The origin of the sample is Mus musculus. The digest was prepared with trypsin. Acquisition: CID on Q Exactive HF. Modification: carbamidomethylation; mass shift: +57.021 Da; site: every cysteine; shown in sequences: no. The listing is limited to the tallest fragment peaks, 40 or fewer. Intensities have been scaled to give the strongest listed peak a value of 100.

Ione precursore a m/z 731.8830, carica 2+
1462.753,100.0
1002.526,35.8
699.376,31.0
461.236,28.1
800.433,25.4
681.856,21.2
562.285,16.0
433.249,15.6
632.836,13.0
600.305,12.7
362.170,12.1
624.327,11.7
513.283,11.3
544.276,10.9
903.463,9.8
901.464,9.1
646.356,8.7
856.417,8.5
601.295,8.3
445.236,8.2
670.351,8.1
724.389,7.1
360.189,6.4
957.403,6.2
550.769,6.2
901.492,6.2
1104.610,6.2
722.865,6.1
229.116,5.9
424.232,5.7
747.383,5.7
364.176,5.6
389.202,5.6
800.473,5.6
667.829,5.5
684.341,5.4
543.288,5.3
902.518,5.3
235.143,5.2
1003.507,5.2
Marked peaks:
513.283  y5
600.305  y6
699.376  y7
800.433  y8
901.464  y9
1002.526  y10
632.836  y12^2+
362.170  b3
461.236  b4
562.285  b5
424.232  y4-H2O
624.327  y12-NH3^2+
544.276  b5-H2O
1003.507  b10-H2O
722.865  parent-H2O^2+
1462.753  parent
360.189  int(PYV)
389.202  int(TTVS)
Best hit: TPYVTTTVSAHSAK
ID confidence: secure
Formula: C64H103N17O22
Share of listed intensity explained: 67%
Bonds covered: 8 of 13
Protein match: Gamma-tubulin complex component 2 (Tubgcp2, Q921G8)
Location: 37-50
Protein's organism: Mus musculus
Precursor neutral mass: 1461.751 Da
Stretches of unproven order: T1-P2, A10-K14